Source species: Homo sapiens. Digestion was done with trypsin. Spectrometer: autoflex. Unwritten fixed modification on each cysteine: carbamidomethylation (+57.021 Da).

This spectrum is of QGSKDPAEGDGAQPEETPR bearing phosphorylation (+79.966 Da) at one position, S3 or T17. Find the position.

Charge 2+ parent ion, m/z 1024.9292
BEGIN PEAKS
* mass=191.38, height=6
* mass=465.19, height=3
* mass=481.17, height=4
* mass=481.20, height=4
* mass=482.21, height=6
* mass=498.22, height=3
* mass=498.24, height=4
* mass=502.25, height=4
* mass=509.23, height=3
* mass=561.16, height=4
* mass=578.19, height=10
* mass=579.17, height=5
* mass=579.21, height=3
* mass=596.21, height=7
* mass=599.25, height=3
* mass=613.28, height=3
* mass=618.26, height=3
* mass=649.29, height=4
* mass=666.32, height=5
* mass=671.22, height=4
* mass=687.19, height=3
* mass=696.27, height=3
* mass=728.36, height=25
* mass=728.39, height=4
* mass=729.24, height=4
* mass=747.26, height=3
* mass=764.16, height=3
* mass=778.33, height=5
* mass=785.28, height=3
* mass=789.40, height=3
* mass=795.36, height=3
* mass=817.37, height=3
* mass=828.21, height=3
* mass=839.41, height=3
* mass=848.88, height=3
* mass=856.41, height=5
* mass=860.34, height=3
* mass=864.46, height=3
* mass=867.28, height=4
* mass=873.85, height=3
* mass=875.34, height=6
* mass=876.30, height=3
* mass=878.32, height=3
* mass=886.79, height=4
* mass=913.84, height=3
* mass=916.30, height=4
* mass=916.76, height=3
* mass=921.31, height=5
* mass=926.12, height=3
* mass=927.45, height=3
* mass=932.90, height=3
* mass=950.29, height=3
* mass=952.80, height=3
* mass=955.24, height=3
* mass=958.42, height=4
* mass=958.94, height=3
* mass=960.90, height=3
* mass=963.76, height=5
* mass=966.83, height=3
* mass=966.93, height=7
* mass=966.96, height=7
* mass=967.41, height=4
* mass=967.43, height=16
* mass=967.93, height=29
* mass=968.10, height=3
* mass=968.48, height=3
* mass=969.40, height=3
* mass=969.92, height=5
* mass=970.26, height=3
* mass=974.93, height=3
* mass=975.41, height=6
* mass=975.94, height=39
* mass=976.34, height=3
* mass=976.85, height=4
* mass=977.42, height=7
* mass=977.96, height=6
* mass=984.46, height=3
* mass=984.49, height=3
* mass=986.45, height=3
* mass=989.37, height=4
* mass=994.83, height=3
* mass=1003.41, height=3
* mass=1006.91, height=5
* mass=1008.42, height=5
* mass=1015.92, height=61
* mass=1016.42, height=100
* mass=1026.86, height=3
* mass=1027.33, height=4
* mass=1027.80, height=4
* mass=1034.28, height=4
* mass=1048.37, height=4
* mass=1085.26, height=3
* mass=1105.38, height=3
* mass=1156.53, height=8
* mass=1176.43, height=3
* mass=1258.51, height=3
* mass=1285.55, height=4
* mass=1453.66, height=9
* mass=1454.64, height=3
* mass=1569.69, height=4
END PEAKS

site: S3 | peptide: QGS(ph)KDPAEGDGAQPEETPR. y6+ at 728.36, y11+ at 1156.53 and y14+ at 1453.66 can be explained by S3 but not by T17.

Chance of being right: 99%
Peak assignments: b4+ = 481.17 | b5-H3PO4+ = 498.22 | y4+ = 502.25 | b5-H2O+ = 578.19 | b5-NH3+ = 579.17 | b5+ = 596.21 | y5-H2O+ = 613.28 | b7-H3PO4+ = 666.32 | y6+ = 728.36 | b7-NH3+ = 747.26 | b8-H3PO4+ = 795.36 | y7-NH3+ = 839.41 | y16++ = 848.88 | y7+ = 856.41 | b8-H2O+ = 875.34 | b8-NH3+ = 876.30 | y8+ = 927.45 | y18++ = 960.90 | b10-H3PO4+ = 967.41 | prec-H3PO4++ = 975.94 | y9+ = 984.49 | prec-H2O++ = 1015.92 | prec-NH3++ = 1016.42 | b10-NH3+ = 1048.37 | b11-NH3+ = 1105.38 | y11+ = 1156.53 | b12-NH3+ = 1176.43 | y12+ = 1285.55 | y14+ = 1453.66